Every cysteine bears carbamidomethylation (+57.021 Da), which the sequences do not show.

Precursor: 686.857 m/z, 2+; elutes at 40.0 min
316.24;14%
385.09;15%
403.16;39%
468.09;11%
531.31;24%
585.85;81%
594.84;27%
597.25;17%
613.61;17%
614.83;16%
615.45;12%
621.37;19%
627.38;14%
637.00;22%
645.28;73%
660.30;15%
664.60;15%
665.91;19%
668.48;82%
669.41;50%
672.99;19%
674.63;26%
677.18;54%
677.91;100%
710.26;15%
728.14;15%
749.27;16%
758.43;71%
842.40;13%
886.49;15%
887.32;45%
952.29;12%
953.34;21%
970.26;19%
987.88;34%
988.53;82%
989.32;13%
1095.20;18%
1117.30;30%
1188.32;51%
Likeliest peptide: IAAETELNQSYK(+6)
Est. probability: 99%
Formula: C53[13C]6H95N15O22; Explained intensity: 58%; Bond coverage: 9 of 11; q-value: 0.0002
Assignments: 316.24 = y2, 385.09 = b4, 403.16 = y3, 468.09 = b5-H2O, 531.31 = y4, 594.84 = y10^2+, 597.25 = b6-H2O, 615.45 = b6, 621.37 = y11-H2O^2+, 627.38 = y5-H2O, 645.28 = y5, 677.91 = precursor-H2O^2+, 710.26 = b7-H2O, 728.14 = b7, 758.43 = y6, 842.40 = b8, 887.32 = y7, 952.29 = b9-H2O, 953.34 = b9-NH3, 988.53 = y8, 1117.30 = y9, 1188.32 = y10

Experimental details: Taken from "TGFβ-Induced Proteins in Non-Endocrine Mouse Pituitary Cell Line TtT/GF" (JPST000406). Sample organism: Mus musculus. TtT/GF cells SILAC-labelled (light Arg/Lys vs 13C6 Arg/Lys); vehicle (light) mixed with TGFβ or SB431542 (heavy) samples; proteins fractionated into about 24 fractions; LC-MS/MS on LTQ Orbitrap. Conditions of this sample: strain: TtT/GF; material: cultured cells; silac mix: vehicle (light) and SB431542 TGFβ receptor I inhibitor (heavy); fraction: fraction 4. The protein sample was treated with trypsin for digestion. Data were collected on LTQ Orbitrap. Expect fragment mass errors of up to 0.5 m/z.